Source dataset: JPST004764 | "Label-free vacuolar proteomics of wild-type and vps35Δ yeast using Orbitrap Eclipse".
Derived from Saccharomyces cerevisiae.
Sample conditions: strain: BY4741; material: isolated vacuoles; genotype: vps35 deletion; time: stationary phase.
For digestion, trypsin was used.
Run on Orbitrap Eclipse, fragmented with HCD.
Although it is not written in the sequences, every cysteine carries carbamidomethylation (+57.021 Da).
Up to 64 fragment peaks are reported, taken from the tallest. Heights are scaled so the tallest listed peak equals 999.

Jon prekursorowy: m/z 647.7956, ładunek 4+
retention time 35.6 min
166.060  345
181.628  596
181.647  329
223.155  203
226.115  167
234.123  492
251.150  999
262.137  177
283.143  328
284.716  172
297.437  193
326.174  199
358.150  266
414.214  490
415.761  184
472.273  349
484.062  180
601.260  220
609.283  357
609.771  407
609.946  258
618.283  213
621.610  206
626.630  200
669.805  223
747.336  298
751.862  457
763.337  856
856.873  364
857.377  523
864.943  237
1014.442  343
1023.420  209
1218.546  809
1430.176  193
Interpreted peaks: 262.137 -> y(2) +DK, 472.273 -> y(4) +PL, 1218.546 -> y(10), 609.771 -> y(10)++, 856.873 -> y(14)++, 609.283 -> y(15)+++ +I, 1014.442 -> y(17)++ +SD, 251.150 -> b(2) +IH, 414.214 -> b(3) +Y, 763.337 -> b(6) +FSD, 601.260 -> y(10)-NH3++, 223.155 -> a(2), 358.150 -> int(GYH), 857.377 -> y(14)++ iso1
Proposed sequence: IHYFSDIGYHHPPYDNCPLDK
How sure: probable
Also possible: none
Calculated monoisotopic mass: 2587.1590 Da; Mass error: -2.2 ppm; Bonds covered: 8 of 20; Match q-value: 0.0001; From protein: Glycolipid 2-alpha-mannosyltransferase (KRE2, P27809); Location: 378-398; Protein's organism: Saccharomyces cerevisiae; Measured neutral mass: 2587.153 Da; Order not fixed by the main ion series: I1-H2, S5-D6, G8-H11, P12-C17, P18-L19, D20-K21